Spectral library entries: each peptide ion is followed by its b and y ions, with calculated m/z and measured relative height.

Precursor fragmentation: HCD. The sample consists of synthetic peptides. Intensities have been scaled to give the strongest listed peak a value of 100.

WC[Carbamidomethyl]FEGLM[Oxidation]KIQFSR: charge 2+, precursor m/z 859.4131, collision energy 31
175.119:26 y1
262.151:16 y2
347.117:100 b2
409.219:29 y3
494.186:25 b3
537.278:67 y4
548.303:10 y9++
612.824:8 y10++
623.228:12 b4
650.362:43 y5
680.250:5 b5
686.358:53 y11++
766.373:70 y12++
778.457:37 y6
793.334:8 b6
925.492:23 y7
1068.464:6 b8
1095.598:68 y9
1181.548:14 b9
1224.641:36 y10
1371.709:50 y11
1531.740:6 y12

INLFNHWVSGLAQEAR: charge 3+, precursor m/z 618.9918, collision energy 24
175.119:4 y1
228.134:74 b2
246.156:12 y2
252.132:4 y4++
287.651:11 y5++
341.218:17 b3
344.193:7 y6++
370.198:1 b6++
372.704:3 y7++
375.199:16 y3
416.220:10 y8++
463.238:10 b7++
465.754:1 y9++
488.287:1 b4
503.257:45 y4
512.772:6 b8++
556.288:4 b9++
558.793:1 y10++
574.294:71 y5
584.799:9 b10++
602.330:1 b5
627.323:14 y11++
641.341:5 b11++
676.859:3 b12++
684.344:20 y12++
687.378:9 y6
739.389:5 b6
744.400:25 y7
757.879:49 y13++
805.410:4 b14++
814.421:100 y14++
831.432:75 y8
871.442:71 y15++
925.468:6 b7
930.500:14 y9
1024.536:9 b8
1111.568:3 b9
1116.580:6 y10
1168.590:9 b10
1253.639:1 y11
1281.674:3 b11
1352.711:1 b12
1367.682:1 y12

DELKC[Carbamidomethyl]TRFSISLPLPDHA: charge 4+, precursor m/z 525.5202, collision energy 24
220.100:5 y4++
227.114:7 y2
245.077:7 b2
325.169:96 y6++
342.141:2 y3
358.161:2 b3
379.850:1 b9+++
381.711:4 y7++
439.194:85 y4
446.555:2 b11+++
516.601:12 b13+++
552.278:10 y5
569.271:2 b9++
625.814:9 b10++
649.330:58 y6
669.330:76 b11++
725.872:100 b12++
727.394:3 y13++
774.398:2 b13++

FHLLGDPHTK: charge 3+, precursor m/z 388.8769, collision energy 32
147.113:11 y1
193.113:10 y3++
241.640:81 y4++
248.160:21 y2
285.135:100 b2
384.206:1 y7++
385.219:35 y3
398.219:48 b3
482.272:37 y4
511.303:3 b4
568.324:2 b5
597.299:1 y5
654.321:10 y6
683.351:6 b6
767.405:5 y7
880.489:1 y8

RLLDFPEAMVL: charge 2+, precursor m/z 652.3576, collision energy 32
132.102:31 y1
231.170:36 y2
436.237:19 b7++
471.756:20 b8++
498.303:29 b4
645.372:31 b5
871.467:43 b7
942.504:90 b8
1073.545:100 b9
1172.613:14 b10

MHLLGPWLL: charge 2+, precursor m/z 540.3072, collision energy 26
132.102:21 y1
245.186:38 y2
269.107:5 b2
325.178:2 b6++
382.191:9 b3
418.218:19 b7++
474.760:16 b8++
495.275:12 b4
528.318:1 y4
552.296:12 b5
585.340:2 y5
649.349:8 b6
835.428:100 b7
948.512:28 b8

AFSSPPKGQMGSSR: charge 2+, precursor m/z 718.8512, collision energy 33
175.119:9 y1
219.113:18 b2
306.145:4 b3
406.204:4 y4
474.240:16 y9++
522.766:100 y10++
537.245:4 y5
566.282:10 y11++
609.798:9 y12++
665.304:5 y6
683.333:6 y13++
722.325:17 y7
850.420:7 y8
947.473:38 y9
1044.526:43 y10
1131.557:7 y11
1218.590:14 y12

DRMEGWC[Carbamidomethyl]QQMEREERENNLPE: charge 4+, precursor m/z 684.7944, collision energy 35
148.060:24 y1
202.092:1 b3++
245.113:100 y2
272.135:2 b2
358.197:8 y3
388.163:2 b6++
468.179:1 b7++
532.208:4 b8++
532.218:4 b4
589.240:5 b5
674.617:1 b15+++
717.632:1 b16+++
755.646:13 b17+++
773.352:1 y12++
775.319:3 b6
778.667:6 y18+++
793.660:73 b18+++
822.347:90 y19+++
831.355:17 b19+++
837.381:4 y13++
901.410:2 y14++
981.426:2 y15++